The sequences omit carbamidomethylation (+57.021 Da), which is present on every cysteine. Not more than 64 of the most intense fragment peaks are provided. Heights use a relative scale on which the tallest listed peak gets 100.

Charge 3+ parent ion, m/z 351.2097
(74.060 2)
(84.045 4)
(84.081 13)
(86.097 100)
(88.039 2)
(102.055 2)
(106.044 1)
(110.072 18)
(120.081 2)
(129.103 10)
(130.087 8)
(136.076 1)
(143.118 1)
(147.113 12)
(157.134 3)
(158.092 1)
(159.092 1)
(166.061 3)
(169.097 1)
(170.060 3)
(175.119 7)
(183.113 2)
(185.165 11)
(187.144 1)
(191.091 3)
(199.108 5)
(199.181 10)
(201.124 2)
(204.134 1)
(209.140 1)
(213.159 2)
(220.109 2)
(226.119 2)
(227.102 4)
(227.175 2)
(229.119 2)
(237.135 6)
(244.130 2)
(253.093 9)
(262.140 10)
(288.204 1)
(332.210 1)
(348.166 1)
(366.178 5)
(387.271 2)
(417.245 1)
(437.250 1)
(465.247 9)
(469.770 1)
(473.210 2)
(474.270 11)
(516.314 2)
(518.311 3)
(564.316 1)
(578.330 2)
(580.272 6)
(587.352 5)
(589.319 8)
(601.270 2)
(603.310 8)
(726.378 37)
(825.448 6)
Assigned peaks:
y1	147.113
y1²⁺	74.060
y2	262.140
y5	589.319
y6	726.378
y7	825.448
y8²⁺	469.770
b2	227.175
b5	578.330
y1-H2O	129.103
y1-NH3	130.087
y2-H2O	244.130
a2	199.181
LV-CO internal	185.165
DL-CO internal	201.124
VH-CO internal	209.140
LV internal	213.159
DL internal	229.119
VH internal	237.135
HD internal	253.093
HDL internal	366.178
LVHD internal	465.247
K-NH3 immonium	84.081
L/I immonium	86.097
D immonium	88.039
H immonium	110.072
Ranked matches: {"LLVHDLVDK": "almost certain, 99%"}
Formula: C48H82N12O14
Calculated monoisotopic mass: 1050.6073 Da
Bonds covered: 7 of 8
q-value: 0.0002
Protein: Uncharacterized protein (SRIMR7_13465, A0ABY3Z3V8)
Location: 128-136
Organism: Streptomyces rimosus
Order taken from the database: L6-V7

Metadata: The sample analysed here came from Streptomyces rimosus subsp. rimosus. The peptides come from proteins digested with trypsin. Data were collected on Q Exactive HF. Peaks come from MaxQuant's processed lists, in which most multiply charged fragments are given as 1+.